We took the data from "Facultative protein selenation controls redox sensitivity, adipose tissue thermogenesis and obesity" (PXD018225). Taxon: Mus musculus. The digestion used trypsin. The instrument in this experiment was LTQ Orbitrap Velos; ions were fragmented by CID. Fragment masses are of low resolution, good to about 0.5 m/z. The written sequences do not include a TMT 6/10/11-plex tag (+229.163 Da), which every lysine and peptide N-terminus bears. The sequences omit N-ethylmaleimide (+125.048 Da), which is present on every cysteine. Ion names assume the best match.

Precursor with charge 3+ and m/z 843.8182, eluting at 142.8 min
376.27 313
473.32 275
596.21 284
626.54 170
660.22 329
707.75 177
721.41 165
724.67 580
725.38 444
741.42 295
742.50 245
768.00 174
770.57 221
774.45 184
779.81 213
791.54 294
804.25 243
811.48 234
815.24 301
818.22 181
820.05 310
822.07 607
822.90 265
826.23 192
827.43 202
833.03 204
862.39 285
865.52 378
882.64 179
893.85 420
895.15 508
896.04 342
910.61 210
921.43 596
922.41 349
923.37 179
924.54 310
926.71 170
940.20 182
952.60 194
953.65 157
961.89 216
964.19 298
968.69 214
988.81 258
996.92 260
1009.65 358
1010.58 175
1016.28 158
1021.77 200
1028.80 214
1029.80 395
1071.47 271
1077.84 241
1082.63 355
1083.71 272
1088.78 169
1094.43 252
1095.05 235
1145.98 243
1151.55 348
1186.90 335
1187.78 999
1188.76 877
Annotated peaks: 376.27 = y(1) +K; 473.32 = y(2) +P; 724.67 = y(7)++; 895.15 = y(10)++ +LLD; 952.60 = y(11)++ +D; 1094.43 = y(14)++ +GIL; 626.54 = b(4); 741.42 = b(5) +D; 1082.63 = b(8) +LLD; 1077.84 = b(14)++; 1083.71 = b(8) M+1
Peptide candidates: {"LGILDLLDEECKMPK": 0.98}
Modified residues: only the fixed ones; Calculated mass: 2528.4203 Da; Intensity explained: 18%; Bond coverage: 6 of 14; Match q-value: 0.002; Organism: Mus musculus; Residues whose order the peaks leave open: G2-L4, L6-D8, E9-M13